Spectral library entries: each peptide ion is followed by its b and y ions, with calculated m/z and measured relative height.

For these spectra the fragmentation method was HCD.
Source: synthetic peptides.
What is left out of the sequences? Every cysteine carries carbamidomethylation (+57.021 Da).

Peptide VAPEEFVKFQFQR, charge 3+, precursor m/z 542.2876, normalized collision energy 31
171.113	322	b2
175.119	89	y1
303.178	57	y2
363.190	44	y5^2
427.238	178	y6^2
450.246	227	y3
476.772	109	y7^2
550.306	218	y8^2
578.305	287	y4
614.827	627	y9^2
661.843	20	b11^2
673.319	13	b6
679.349	674	y10^2
725.373	602	y5
727.875	999	y11^2
763.394	150	y12^2
853.468	395	y6
952.536	159	y7
1099.605	97	y8
1228.647	65	y9
1357.690	20	y10

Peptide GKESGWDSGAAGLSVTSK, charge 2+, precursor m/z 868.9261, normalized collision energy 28
147.113	181	y1
186.124	470	b2
234.145	350	y2
315.166	387	b3
335.193	665	y3
402.198	238	b4
434.261	191	y4
459.220	165	b5
521.293	524	y5
634.377	75	y6
645.299	367	b6
691.398	437	y7
760.326	434	b7
762.436	464	y8
833.473	171	y9
840.415	385	y17^2
847.358	155	b8
890.494	331	y10
975.417	173	b10
977.526	738	y11
1046.454	184	b11
1092.553	999	y12
1103.475	132	b12
1216.559	347	b13
1278.632	349	y13
1303.591	220	b14
1335.654	459	y14
1402.660	238	b15
1422.686	575	y15
1503.707	103	b16
1551.729	296	y16

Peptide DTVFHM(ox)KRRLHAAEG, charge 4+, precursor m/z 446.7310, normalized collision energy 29
205.082	103	y2
217.082	576	b2
438.208	115	b7^2
441.235	244	y11^3
455.254	349	y8^2
490.258	176	y12^3
503.602	501	b12^3
523.281	234	y13^3
527.281	999	b13^3
570.295	338	b14^3
592.819	122	y10^2
661.349	301	y11^2
734.883	131	y12^2

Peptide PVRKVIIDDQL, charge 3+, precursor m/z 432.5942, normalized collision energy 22
132.102	265	y1
197.128	73	b2
260.160	5	y2
290.700	5	b5^2
347.242	24	b6^2
353.230	4	b3
403.784	74	b7^2
461.298	140	b8^2
481.325	3	b4
518.811	542	b9^2
580.393	8	b5
582.840	999	b10^2
693.477	15	b6
806.561	8	b7
1036.615	4	b9

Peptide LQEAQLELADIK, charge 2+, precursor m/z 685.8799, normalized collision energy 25
147.113	83	y1
242.150	999	b2
260.197	180	y2
371.193	293	b3
375.224	116	y3
442.230	142	b4
446.261	124	y4
465.269	13	y8^2
500.787	7	y9^2
559.345	138	y5
565.309	12	y10^2
570.288	71	b5
629.338	135	y11^2
683.372	48	b6
688.388	204	y6
801.472	232	y7
812.415	30	b7
925.499	19	b8
929.530	185	y8
996.536	17	b9
1000.567	295	y9
1111.563	51	b10
1129.610	779	y10
1224.647	9	b11
1257.668	12	y11

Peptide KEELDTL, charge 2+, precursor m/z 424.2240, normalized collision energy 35
132.102	999	y1
233.150	624	y2
258.145	119	b2
387.187	198	b3
500.271	221	b4
615.298	484	b5
716.346	137	b6

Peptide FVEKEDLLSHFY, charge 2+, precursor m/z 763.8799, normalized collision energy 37
182.081	214	y1
247.144	999	b2
329.150	537	y2
374.679	14	b6^2
376.187	217	b3
466.208	871	y3
504.282	81	b4
531.279	26	b9^2
553.241	521	y4
576.290	80	y9^2
599.809	27	b10^2
633.324	203	b5
666.325	217	y5
748.351	254	b6
779.409	192	y6
861.435	247	b7
894.436	146	y7
974.519	97	b8
1023.478	200	y8
1061.551	187	b9
1151.573	117	y9
1198.610	40	b10
1280.616	130	y10

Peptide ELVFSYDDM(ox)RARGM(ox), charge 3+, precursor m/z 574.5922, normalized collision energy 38
166.053	556	y1
223.075	67	y2
243.134	999	b2
303.661	38	y5^2
342.202	85	b3
377.178	332	y6^2
434.692	200	y7^2
450.213	50	y4
492.205	78	y8^2
573.737	201	y9^2
617.253	715	y10^2
672.300	47	b11^2
690.787	534	y11^2
740.321	140	y12^2

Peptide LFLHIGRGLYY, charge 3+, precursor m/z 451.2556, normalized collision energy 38
182.081	444	y1
261.160	258	b2
345.145	142	y2
374.244	69	b3
419.258	42	b7^2
447.769	169	b8^2
489.761	389	y8^2
511.303	64	b4
546.303	36	y9^2
671.351	30	y5
728.373	795	y6
837.509	18	b7
841.457	999	y7
894.531	129	b8
978.516	338	y8
1007.615	44	b9
1091.600	22	y9

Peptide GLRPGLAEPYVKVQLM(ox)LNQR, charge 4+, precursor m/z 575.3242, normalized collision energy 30
171.113	21	b2
175.119	37	y1
297.690	25	b6^2
303.178	23	y2
327.214	122	b3
333.208	213	b7^2
397.730	356	b8^2
417.220	92	y3
446.256	33	b9^2
481.288	163	b5
502.282	815	y12^3
509.279	28	y8^2
527.788	11	b10^2
530.305	131	y4
541.319	38	b15^3
568.975	10	y14^3
573.327	191	y9^2
594.372	353	b6
622.861	282	y10^2
665.409	609	b7
677.340	89	y5
704.392	332	y11^2
752.919	999	y12^2
754.933	23	b14^2
790.424	90	y6
794.452	629	b8
817.440	36	y13^2
918.483	141	y7
1017.551	142	y8
1145.646	64	y9
1244.714	15	y10

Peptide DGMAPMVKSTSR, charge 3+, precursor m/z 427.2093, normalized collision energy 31
173.056	77	b2
175.119	85	y1
225.619	4	y4^2
262.151	19	y2
289.666	41	y5^2
304.096	67	b3
339.201	35	y6^2
363.199	44	y3
375.133	5	b4
404.721	138	y7^2
450.231	296	y4
453.247	999	y8^2
488.766	482	y9^2
554.286	46	y10^2
578.326	329	y5
582.797	32	y11^2
677.394	305	y6
808.435	157	y7
905.487	79	y8
976.524	11	y9

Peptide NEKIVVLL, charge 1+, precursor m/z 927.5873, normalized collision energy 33
244.093	294	b2
245.186	20	y2
372.188	358	b3
485.272	999	b4
584.340	629	b5
683.409	325	b6
684.502	26	y6
796.493	109	b7